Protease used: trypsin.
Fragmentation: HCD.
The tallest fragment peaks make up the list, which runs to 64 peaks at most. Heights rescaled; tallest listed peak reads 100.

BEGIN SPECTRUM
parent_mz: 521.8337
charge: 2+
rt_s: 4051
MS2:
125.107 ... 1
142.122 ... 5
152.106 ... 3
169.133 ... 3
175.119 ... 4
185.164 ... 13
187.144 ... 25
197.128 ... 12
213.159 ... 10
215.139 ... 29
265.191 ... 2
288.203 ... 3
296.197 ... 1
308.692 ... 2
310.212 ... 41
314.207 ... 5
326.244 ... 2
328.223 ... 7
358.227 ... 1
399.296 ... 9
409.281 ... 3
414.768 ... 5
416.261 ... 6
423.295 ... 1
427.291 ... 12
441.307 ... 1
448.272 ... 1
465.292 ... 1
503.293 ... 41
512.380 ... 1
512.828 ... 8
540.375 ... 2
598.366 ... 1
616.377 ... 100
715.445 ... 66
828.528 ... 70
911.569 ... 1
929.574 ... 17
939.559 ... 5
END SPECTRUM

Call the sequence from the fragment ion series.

The precursor ion at m/z 521.8337 carries charge 2+, so its neutral mass is 1041.653 Da.

The y series goes from the C-terminus, and its starting value is water plus a proton (19.018):
y1 175.119: +156.101 = R
y2 288.203: +113.084 = L/I
y3 416.261: +128.058 = Q
y4 503.293: +87.032 = S
y5 616.377: +113.084 = L/I
y6 715.445: +99.068 = V
y7 828.528: +113.083 = L/I
y8 929.574: +101.046 = T
Gap between the last y ion and the whole peptide (MH+): 113.09 = L/I

b series, read from the N-terminus, beginning at a proton (1.007):
b2 215.139: +214.132 = a gap that fits L/I + T (order open)
b3 328.223: +113.084 = L/I
b4 427.291: +99.068 = V
b5 540.375: +113.084 = L/I

The matching sequence is LTLVLSQIR, which has a calculated mass of 1041.655 Da. These steps cannot tell L from I.

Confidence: 99%
Ion assignments: 616.377 [y5] | 828.528 [y7] | 715.445 [y6] | 310.212 [b3-18] | 503.293 [y4] | 215.139 [b2] | 187.144 [a2] | 929.574 [y8] | 185.164 [int(LV-28)] | 197.128 [b2-18] | 427.291 [b4] | 213.159 [int(LV)] | 399.296 [a4] | 512.828 [parent-18(2+)] | 328.223 [b3] | 416.261 [y3] | 314.207 [int(TLV)] | 414.768 [y7(2+)] | 175.119 [y1] | 288.203 [y2] | 409.281 [b4-18] | 540.375 [b5] | 308.692 [y5(2+)] | 326.244 [int(LVL)] | 465.292 [y8(2+)] | 512.380 [a5] | 598.366 [y5-18] | 296.197 [int(TLV-18)] | 358.227 [y6(2+)] | 911.569 [y8-18]